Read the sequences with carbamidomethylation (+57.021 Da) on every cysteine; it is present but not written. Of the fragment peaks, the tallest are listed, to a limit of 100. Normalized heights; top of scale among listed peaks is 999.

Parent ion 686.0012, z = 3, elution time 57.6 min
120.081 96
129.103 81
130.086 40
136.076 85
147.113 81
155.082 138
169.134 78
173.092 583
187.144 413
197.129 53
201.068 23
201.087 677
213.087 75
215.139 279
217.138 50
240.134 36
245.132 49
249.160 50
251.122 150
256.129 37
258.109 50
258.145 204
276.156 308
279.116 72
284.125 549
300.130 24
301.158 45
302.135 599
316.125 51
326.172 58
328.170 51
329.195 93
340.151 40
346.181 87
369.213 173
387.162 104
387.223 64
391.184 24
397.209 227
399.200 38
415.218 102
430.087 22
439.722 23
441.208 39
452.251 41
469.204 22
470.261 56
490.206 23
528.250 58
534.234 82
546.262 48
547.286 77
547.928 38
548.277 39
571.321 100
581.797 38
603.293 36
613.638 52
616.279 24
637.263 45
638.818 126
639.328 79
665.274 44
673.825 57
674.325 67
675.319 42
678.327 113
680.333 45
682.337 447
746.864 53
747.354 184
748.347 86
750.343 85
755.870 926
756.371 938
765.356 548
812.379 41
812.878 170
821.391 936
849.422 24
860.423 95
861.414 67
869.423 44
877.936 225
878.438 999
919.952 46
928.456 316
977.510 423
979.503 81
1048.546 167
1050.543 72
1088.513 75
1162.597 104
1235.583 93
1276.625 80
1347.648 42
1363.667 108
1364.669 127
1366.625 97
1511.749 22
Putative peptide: AETLMFSNNAVISMRDEK
Confidence: 0.99
Elemental formula: C86H142N24O30S2 | Precursor mass error: +2.6 ppm | Bonds covered: 16 of 17 | Protein: G protein-activated inward rectifier potassium channel 4 (KCNJ5, P48544) | Location: 197-214 | Order taken from the database: A1-E2
What each peak is: 120.081 immonium F, 129.103 y1-H2O, 130.086 y1-NH3, 147.113 y1, 173.092 a2, 187.144 internal TL-CO, 197.129 internal TL-H2O, 201.087 b2, 215.139 internal TL, 217.138 internal LM-CO, 245.132 internal LM, 251.122 internal MF-CO, 258.145 y2-H2O, 276.156 y2, 279.116 internal MF, 284.125 b3-H2O, 300.130 internal NNA, 302.135 b3, 316.125 internal SNN, 328.170 internal TLM-H2O, 346.181 internal TLM, 387.162 internal SNNA, 387.223 a4, 391.184 y3, 397.209 b4-H2O, 399.200 internal NNAV, 415.218 b4, 439.722 y7++, 490.206 internal SMRD, 528.250 b5-H2O, 546.262 b5, 547.286 y4, 581.797 y10++, 638.818 y11++, 673.825 y12-NH3++, 674.325 y12-NH3++ isotope, 675.319 b6-H2O, 678.327 y5, 680.333 parent-NH3+++, 682.337 y12++, 746.864 y13-H2O++, 747.354 y6-H2O, 755.870 y13++, 756.371 y13++ isotope, 765.356 y6, 812.379 y14-H2O++, 812.878 y14-NH3++, 821.391 y14++, 860.423 y7-H2O, 861.414 y7-NH3, 869.423 y15-NH3++, 877.936 y15++, 878.438 y7, 919.952 y16-NH3++, 928.456 y16++, 977.510 y8, 1048.546 y9, 1162.597 y10, 1276.625 y11, 1363.667 y12, 1364.669 y12 isotope

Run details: Organism(s): Homo sapiens. Digested with trypsin. The data were collected using HCD fragmentation.